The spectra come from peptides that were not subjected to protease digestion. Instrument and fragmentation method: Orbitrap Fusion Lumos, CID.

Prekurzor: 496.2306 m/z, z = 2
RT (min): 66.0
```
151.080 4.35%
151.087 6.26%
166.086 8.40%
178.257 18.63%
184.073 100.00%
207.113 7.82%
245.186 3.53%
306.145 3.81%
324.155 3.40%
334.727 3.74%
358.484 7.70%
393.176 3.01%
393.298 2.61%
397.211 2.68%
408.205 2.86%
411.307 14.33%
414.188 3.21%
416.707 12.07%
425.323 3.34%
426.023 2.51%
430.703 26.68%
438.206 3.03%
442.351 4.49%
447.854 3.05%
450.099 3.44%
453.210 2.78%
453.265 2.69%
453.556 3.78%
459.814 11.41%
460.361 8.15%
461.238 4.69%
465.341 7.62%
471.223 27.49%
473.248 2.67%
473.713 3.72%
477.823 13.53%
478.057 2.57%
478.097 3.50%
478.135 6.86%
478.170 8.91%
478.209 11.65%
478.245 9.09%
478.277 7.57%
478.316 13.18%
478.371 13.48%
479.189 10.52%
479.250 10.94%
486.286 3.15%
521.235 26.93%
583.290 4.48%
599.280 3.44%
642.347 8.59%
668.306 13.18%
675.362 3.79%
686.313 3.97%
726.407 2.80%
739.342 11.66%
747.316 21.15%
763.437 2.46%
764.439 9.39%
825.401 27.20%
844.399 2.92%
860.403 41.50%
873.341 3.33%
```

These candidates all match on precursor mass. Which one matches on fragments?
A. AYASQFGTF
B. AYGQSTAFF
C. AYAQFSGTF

A. Matching b and y ions: 9 for A, 1 for B and 5 for C.

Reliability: very strong, 99%
Peak assignments: 471.223 [y4] | 521.235 [b5] | 668.306 [b6] | 739.342 [y7-H2O] | 166.086 [y1] | 207.113 [a2] | 686.313 [y6] | 306.145 [b3] | 599.280 [y5] | 324.155 [y3] | 393.176 [b4] | 453.210 [y4-H2O]